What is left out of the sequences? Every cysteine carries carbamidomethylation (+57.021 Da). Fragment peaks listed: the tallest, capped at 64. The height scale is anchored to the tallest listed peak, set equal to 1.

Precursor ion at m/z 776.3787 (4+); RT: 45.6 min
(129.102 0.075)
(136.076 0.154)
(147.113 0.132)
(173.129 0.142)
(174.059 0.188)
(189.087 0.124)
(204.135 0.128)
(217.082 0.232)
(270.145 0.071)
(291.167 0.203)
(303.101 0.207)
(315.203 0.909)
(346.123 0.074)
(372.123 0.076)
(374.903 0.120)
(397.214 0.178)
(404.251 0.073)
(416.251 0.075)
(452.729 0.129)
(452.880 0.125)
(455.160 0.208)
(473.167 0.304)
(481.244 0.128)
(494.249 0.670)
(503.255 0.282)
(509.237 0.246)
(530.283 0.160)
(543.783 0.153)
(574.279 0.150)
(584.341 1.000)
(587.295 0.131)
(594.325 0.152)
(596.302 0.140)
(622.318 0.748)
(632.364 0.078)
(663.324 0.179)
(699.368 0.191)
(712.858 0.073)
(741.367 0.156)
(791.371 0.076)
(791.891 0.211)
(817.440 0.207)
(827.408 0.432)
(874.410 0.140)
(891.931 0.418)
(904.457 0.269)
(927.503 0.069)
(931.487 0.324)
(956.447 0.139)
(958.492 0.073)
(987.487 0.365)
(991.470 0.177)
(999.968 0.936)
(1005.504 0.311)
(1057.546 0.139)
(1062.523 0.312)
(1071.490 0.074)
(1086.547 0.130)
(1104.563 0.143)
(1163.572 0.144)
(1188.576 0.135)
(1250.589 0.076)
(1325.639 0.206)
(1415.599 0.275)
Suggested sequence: LEEHLPGQTVSEEATGVHMMQVDPATPAK, near certain
Bond coverage: 19 of 28 | Measured neutral mass: 3101.486 Da
Peaks accounted for: y1-H2O (129.102), y1 (147.113), int. SE-CO (189.087), int. SE (217.082), int. PAT (270.145), y3 (315.203), int. SEE (346.123), y4 (416.251), b8++ (452.729), a4 (481.244), b9-H2O++ (494.249), b9++ (503.255), b4 (509.237), b10-H2O++ (543.783), y6 (584.341), b11-H2O++ (587.295), a5 (594.325), b11++ (596.302), b5 (622.318), y12++ (663.324), y7 (699.368), y13++ (712.858), y14++ (741.367), y15++ (791.891), y16++ (827.408), y17++ (891.931), b8 (904.457), y18++ (956.447), b9-H2O (987.487), y19++ (999.968), b9 (1005.504), y10 (1057.546), b10 (1104.563), y11 (1188.576), y12 (1325.639)

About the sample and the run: Species sampled: Homo sapiens. Note that fragmentation was by HCD.